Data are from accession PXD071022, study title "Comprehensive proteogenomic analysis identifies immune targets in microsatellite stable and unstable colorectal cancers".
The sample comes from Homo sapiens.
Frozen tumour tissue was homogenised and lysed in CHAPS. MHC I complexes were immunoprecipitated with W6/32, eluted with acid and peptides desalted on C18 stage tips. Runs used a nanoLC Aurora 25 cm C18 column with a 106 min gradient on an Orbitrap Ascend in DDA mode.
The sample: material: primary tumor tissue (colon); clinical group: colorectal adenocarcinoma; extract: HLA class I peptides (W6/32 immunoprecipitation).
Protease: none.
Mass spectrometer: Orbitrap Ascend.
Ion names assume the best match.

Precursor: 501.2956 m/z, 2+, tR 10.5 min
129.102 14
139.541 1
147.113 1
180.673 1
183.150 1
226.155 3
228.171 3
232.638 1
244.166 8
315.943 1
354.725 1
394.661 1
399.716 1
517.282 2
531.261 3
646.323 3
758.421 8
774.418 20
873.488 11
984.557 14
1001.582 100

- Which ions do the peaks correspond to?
  147.113	y1 +K
244.166	y2 +P
517.282	y5 +AMA
646.323	y6 +E
774.418	y7 +K
873.488	y8 +V
228.171	b2 +KV
758.421	b7
129.102	y1-H2O
226.155	y2-H2O
1001.582	p

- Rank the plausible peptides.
  KVKEAMAPK
Estimated probability: 99%
Competing matches: none close

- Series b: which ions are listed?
  b2 and b7.

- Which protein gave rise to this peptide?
  Beta-casein (CSN2, P02666, Bos taurus), residues 112 to 120.

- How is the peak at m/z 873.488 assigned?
  Peak m/z 873.488 -> y8: the last 8 residues (VKEAMAPK), charge 1+.